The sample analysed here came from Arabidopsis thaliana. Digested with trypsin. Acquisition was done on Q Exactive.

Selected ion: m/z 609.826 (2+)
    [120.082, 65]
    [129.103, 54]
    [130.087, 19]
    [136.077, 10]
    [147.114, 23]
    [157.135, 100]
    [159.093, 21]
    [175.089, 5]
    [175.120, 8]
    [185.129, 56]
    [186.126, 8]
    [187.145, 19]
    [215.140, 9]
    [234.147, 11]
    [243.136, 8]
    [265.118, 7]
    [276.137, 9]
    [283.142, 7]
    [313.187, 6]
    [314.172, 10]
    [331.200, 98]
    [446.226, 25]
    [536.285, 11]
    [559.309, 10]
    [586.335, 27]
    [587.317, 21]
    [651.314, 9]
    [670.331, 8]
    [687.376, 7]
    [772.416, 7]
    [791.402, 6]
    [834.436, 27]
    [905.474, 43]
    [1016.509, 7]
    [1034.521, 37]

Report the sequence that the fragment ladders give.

In neutral form, the 2+ precursor at m/z 609.826 has a mass of 1217.637 Da.

Reading the y ions from the C-terminus, with water plus a proton (19.018) as the start:
y1 147.114: +128.096 = K
y2 234.147: +87.033 = S
y3 331.200: +97.053 = P
y4 446.226: +115.026 = D
y5 559.309: +113.083 = L/I
y6 687.376: +128.067 = Q
y7 834.436: +147.060 = F
y8 905.474: +71.038 = A
y9 1034.521: +129.047 = E
MH+ minus the last y ion: 184.12 = a gap (could be A + L/I, in either order)

b fragments, read from the N-terminus, starting with one proton (1.007):
b2 185.129: +184.122 = a gap (could be A + L/I, in either order)
b3 314.172: +129.043 = E

These steps get as far as {184.122}EAFQLDPSK, leaving the gaps open. Any L could be I.

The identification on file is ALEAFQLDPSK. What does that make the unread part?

AL accounts for the 184.122 gap (calc. 184.121).
Calculated mass 1217.629 Da; observed 1217.637 Da.

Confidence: 99%
Fragment ions:
147.114: y1 +K
234.147: y2 +S
331.200: y3 +P
446.226: y4 +D
559.309: y5 +L
687.376: y6 +Q
834.436: y7 +F
905.474: y8 +A
1034.521: y9 +E
185.129: b2 +AL
314.172: b3 +E
129.103: y1-H2O
130.087: y1-NH3
313.187: y3-H2O
1016.509: y9-H2O
157.135: a2
215.140: int. LE-CO
243.136: int. LE
276.137: int. FQ
120.082: immonium F